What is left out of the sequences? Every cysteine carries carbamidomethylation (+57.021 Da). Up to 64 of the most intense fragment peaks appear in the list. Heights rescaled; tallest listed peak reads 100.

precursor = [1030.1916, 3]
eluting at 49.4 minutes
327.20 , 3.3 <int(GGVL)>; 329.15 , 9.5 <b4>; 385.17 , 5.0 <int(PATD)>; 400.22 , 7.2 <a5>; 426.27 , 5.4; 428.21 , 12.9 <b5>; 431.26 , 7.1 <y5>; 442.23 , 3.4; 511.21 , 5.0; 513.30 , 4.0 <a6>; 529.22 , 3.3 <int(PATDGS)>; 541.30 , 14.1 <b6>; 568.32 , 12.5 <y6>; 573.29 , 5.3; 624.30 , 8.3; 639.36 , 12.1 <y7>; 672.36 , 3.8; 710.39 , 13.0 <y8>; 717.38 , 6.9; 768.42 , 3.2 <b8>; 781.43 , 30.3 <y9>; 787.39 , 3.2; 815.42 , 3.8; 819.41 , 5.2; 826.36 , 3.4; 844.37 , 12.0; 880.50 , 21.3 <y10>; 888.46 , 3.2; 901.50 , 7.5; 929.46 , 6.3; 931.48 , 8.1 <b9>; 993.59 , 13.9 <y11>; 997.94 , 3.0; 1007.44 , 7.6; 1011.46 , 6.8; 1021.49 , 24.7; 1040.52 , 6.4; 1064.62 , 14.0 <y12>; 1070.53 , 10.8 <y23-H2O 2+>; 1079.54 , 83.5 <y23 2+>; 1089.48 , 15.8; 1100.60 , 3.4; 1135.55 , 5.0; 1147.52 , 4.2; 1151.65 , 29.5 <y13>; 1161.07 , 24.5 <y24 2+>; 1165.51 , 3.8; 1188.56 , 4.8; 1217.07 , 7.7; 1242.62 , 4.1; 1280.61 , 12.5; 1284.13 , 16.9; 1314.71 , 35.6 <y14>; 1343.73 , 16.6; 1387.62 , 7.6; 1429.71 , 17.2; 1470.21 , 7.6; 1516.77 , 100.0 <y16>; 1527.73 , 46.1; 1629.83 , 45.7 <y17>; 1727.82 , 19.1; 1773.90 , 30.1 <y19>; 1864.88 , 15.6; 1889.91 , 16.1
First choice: DVGGVLVQYPATDGSISDYSALVAAAHGVGAK
Confidence: 0.99
Molecular formula: C136H214N36O46
Monoisotopic mass: 3087.5513 Da
Intensity explained: 61%
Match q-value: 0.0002
Measured neutral mass: 3087.553 Da

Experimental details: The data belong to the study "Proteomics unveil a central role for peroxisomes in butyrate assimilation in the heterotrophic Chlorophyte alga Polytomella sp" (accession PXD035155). Origin (species): Polytomella sp. SAG 198.80. Experimental condition: strain: SAG 198.80; material: cells; medium: HBP medium with butyrate (1 gC/L); time: exponential growth phase. Proteolysis: trypsin. The mass spectrometer used for acquisition was Q Exactive HF.